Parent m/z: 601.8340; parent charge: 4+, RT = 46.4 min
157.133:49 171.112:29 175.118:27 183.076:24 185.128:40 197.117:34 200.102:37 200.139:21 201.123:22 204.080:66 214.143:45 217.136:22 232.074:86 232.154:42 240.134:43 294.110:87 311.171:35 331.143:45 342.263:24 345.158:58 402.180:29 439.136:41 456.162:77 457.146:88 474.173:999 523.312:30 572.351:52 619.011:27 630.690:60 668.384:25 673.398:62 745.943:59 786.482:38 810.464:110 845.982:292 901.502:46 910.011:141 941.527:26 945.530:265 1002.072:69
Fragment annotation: internal AI-CO (157.13), b2 (171.11), y1 (175.12), internal AI (185.13), internal AQ (200.10), internal SL (201.12), internal C(cam)A-CO (204.08), internal C(cam)A (232.07), b3 (331.14), internal LC(cam)A (345.16), b4 (402.18), y6 (572.35), y17³⁺ (630.69), y18³⁺ (668.38), y7 (673.40), y13²⁺ (745.94), y8 (786.48), y14²⁺ (810.46), y15²⁺ (845.98), y16-NH3²⁺ (901.50), y16²⁺ (910.01), y17²⁺ (945.53), y18²⁺ (1002.07)
Best candidate: GLC(cam)AIAQAESLRYK(cam)LTGGLAVR - 0.70
Observed mass: 2403.307 Da

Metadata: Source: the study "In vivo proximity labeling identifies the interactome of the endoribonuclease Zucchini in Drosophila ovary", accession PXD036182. Taxon: Drosophila melanogaster. Conditions of this sample: material: ovary; genotype: transgenic Zucchini-TurboID; treatment: bait: Zucchini-TurboID; extract: streptavidin-enriched biotinylated peptides. The peptides come from proteins digested with trypsin. Fragmentation was carried out by HCD, with Orbitrap Eclipse as the instrument.